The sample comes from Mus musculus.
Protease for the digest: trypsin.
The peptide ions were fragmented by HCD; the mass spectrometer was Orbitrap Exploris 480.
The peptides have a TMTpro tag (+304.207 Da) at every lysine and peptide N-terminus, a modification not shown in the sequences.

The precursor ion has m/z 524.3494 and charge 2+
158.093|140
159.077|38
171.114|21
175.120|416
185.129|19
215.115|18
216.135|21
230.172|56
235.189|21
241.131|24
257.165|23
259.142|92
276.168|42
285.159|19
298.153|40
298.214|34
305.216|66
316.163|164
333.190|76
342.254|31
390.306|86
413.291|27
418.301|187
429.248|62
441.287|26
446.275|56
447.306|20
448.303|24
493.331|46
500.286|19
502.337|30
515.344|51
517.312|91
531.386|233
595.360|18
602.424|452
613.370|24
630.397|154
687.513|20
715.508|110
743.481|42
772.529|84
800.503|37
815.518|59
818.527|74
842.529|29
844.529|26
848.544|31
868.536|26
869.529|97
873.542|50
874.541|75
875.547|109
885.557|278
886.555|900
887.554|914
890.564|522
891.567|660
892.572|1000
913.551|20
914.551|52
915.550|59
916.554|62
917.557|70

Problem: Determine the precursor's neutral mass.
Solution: (m/z − 1.00728) × 2 = 1046.684 Da.

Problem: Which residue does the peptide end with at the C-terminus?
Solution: Arginine [R].

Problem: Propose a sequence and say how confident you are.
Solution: ILAIGTR, 99%

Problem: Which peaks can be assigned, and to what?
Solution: 158.093 = y1-NH3, 175.120 = y1, 259.142 = y2-NH3, 276.168 = y2, 298.214 = internal-LAI, 305.216 = whole tag, 316.163 = y3-NH3, 333.190 = y3, 390.306 = a1, 418.301 = b1, 429.248 = y4-NH3, 446.275 = y4, 500.286 = y5-NH3, 515.344 = precursor-H2O^2, 517.312 = y5, 531.386 = b2, 602.424 = b3, 613.370 = y6-NH3, 630.397 = y6, 687.513 = a4, 715.508 = b4, 772.529 = b5

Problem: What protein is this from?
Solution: Syntaxin-binding protein 5-like (Stxbp5l, Q5DQR4), residues 83 to 89 (shared; other genes: 1).

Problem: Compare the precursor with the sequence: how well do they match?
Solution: Against the calculated m/z of 524.3459, the error is +6.7 ppm.

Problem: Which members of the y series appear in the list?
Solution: y1, y2, y3, y4, y5 and y6.

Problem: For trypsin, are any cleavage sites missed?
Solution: No site was missed.